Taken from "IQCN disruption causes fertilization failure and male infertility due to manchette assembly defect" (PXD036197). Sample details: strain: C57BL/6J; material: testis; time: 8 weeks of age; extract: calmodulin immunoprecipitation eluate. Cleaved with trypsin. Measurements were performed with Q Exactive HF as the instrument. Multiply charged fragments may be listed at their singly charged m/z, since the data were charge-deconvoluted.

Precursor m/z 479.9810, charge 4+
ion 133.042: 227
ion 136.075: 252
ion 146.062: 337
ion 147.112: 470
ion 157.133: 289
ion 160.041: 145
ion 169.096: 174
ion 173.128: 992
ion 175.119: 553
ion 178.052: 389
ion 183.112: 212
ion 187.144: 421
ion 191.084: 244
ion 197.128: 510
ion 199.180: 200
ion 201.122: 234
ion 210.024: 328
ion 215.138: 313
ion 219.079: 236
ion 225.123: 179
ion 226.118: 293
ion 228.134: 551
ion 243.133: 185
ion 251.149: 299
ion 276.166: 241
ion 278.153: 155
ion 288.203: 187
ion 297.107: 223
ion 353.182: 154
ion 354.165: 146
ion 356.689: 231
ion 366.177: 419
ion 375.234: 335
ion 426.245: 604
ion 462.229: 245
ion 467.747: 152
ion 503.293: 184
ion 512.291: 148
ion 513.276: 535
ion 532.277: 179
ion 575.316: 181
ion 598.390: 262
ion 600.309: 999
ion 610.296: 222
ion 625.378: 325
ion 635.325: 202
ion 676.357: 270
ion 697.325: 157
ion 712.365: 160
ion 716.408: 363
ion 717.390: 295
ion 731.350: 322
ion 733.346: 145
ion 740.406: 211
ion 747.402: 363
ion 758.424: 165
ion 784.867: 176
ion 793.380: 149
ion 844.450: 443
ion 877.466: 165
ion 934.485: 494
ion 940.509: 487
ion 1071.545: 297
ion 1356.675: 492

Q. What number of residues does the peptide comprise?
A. Its length is 17 residues.

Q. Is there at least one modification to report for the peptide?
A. None.

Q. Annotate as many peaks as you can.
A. {"y1": 175.12, "y2": 276.17, "y3": 375.23, "y4": 512.29, "y5": 625.38, "y6": 740.41, "y7": 877.47, "y8": 934.49, "y8 2+": 467.75, "y9": 1071.55, "y11 2+": 635.33, "y12": 1356.68, "y14 2+": 793.38, "b2": 219.08, "y14-NH3 2+": 784.87, "a2": 191.08, "int HDI": 366.18}

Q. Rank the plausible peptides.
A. MSINDSPTHGHDIHVTR
Confidence: 99%

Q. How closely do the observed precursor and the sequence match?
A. The calculated m/z comes out at 479.9812, for an error of -0.5 ppm.

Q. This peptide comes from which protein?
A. Spermatogenesis-associated protein 19, mitochondrial (Spata19, Q9DAQ9), residues 58 to 74.

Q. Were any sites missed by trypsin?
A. Count: 0.